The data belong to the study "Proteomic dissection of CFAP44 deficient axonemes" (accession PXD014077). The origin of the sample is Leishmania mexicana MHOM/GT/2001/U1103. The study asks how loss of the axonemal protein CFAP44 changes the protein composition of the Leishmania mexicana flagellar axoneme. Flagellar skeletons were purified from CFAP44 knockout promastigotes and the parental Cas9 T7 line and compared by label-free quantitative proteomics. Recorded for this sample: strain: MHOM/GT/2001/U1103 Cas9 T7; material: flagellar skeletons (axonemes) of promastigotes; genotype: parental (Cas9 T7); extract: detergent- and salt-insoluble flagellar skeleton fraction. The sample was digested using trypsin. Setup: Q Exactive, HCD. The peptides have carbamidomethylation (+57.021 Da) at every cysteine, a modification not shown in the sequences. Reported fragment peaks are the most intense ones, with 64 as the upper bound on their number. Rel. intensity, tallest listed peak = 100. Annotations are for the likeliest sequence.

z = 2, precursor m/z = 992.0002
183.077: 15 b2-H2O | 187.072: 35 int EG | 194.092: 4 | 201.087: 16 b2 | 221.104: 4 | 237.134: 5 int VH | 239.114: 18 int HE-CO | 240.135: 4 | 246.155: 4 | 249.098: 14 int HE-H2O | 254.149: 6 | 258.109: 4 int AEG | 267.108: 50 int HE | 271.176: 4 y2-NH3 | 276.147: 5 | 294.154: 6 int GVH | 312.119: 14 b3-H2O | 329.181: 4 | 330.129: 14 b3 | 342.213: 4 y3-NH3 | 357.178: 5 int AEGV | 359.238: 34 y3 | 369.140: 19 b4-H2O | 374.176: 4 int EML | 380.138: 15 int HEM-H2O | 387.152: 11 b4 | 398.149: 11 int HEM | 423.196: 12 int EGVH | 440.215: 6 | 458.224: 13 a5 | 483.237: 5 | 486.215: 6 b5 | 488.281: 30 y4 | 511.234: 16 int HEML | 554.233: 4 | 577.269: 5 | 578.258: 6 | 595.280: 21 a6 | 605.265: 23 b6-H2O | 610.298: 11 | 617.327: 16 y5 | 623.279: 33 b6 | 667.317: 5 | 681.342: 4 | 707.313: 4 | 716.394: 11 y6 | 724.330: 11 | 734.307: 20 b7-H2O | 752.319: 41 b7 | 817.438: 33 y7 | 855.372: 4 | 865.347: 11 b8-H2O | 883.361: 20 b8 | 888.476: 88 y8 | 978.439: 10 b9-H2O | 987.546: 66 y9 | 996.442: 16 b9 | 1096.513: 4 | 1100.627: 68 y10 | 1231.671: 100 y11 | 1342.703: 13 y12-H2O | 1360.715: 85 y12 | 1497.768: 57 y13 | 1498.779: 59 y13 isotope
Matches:
  EAEGVHEMLVATVEEAIR: very strong
Mods: none | Molecular formula: C84H139N23O30S | Calculated mass: 1981.9779 Da | Intensity explained: 92% | Backbone bonds with an ion: 14 of 17 | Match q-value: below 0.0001 | From protein: Cilia- and flagella-associated protein 263 (LMXM_14_0820, E9APS7) | Protein positions: 217-234 | Order not shown by the fragments: E1-A2, A16-R18